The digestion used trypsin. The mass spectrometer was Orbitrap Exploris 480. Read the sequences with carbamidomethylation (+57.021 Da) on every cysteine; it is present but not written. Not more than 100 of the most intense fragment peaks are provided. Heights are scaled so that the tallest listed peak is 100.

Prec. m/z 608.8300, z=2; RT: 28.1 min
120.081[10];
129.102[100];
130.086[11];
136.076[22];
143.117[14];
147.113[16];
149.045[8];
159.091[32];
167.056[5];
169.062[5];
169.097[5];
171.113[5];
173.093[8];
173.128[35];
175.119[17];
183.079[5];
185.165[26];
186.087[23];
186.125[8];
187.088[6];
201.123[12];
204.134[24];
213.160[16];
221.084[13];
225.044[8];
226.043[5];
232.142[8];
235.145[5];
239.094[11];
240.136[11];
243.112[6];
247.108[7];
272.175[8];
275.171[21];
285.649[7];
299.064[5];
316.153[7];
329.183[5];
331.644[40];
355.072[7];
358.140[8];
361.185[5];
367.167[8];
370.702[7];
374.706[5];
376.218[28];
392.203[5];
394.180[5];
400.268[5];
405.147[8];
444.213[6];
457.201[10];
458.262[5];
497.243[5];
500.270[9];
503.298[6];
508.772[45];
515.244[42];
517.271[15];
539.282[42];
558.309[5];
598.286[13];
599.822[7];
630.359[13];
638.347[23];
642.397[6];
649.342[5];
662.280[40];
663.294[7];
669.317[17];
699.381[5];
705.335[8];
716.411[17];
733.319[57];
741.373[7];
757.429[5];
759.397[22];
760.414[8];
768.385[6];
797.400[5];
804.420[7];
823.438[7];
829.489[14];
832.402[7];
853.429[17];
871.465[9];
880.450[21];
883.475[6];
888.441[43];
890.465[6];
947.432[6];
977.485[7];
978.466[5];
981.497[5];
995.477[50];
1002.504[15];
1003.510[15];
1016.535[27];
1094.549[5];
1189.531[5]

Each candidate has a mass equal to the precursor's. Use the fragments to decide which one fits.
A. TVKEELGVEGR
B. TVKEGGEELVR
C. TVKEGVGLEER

Candidate A: TVKEELGVEGR.

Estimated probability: 0.99
Matched peaks: 508.772 [y(9)++], 888.441 [y(8)], 173.128 [a(2)], 1016.535 [y(9)], 759.397 [y(7)], 175.119 [y(1)], 517.271 [y(5)], 630.359 [y(6)], 201.123 [b(2)], 232.142 [y(2)], 599.822 [prec-H2O++], 361.185 [y(3)], 458.262 [b(4)], 558.309 [y(10)++]
Likely interfering peptide: KEADAM(ox)AVDGGQVYTAGK/3 at m/z 609.62, with 147.113 [y(1)], 204.134 [y(2)], 275.171 [y(3)], 329.183 [b(3)], 376.218 [y(4)], 515.244 [b(5)], 539.282 [y(5)], 638.347 [y(6)], 662.280 [b(6)], 733.319 [b(7)], 880.450 [y(9)], 995.477 [y(10)], 1094.549 [y(11)]